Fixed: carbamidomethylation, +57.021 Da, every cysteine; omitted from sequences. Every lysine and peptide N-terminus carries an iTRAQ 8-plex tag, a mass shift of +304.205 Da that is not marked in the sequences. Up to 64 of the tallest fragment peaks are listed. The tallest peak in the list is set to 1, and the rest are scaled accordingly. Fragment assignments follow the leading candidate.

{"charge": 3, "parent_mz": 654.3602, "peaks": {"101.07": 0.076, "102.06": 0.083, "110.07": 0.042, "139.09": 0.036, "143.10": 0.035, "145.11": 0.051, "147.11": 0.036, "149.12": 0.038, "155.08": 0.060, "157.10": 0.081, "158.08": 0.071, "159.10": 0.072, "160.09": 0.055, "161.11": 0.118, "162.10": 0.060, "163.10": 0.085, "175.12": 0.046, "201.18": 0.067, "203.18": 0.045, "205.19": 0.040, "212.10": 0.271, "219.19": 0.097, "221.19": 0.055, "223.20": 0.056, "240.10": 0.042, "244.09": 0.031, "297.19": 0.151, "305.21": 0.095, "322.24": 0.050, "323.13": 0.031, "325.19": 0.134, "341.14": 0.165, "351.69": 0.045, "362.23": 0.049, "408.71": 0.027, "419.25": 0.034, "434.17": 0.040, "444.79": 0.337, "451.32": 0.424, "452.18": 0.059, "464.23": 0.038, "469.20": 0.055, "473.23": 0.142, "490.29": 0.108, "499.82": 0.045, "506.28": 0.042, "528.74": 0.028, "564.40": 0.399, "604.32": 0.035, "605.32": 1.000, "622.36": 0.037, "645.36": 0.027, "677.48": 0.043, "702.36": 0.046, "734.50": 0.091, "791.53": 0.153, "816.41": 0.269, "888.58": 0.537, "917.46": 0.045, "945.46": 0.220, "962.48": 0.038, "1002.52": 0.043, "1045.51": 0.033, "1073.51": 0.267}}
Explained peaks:
101.07	imm(Q)
102.06	imm(E)
155.08	internal-PG
212.10	internal-PN
244.09	internal-NE
305.21	tag ion
323.13	internal-PNE-H2O
325.19	internal-PGGI
341.14	internal-PNE
362.23	b1
419.25	b2
444.79	y6^2+
451.32	y1
469.20	internal-PNEQ
490.29	b3
564.40	y2
605.32	b4
677.48	y3
702.36	b5
734.50	y4
791.53	y5
816.41	b6
888.58	y6
917.46	a7
945.46	b7
1045.51	a8
1073.51	b8
Interpretation: GGADPNEQPGGIIK (confidence 0.90)
PTMs: only the fixed ones
Monoisotopic mass: 1960.0839 Da
Precursor error: -12.8 ppm
Explained intensity: 71%
Cleavages seen: 13 of 13
Protein's organism: Phaeodactylum tricornutum
Observed mass: 1960.059 Da

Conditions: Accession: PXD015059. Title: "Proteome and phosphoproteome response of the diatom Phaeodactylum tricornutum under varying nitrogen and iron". Species sampled: Phaeodactylum tricornutum. Sample conditions: material: cells. The digest was prepared with trypsin. The instrument in this experiment was LTQ Orbitrap Velos.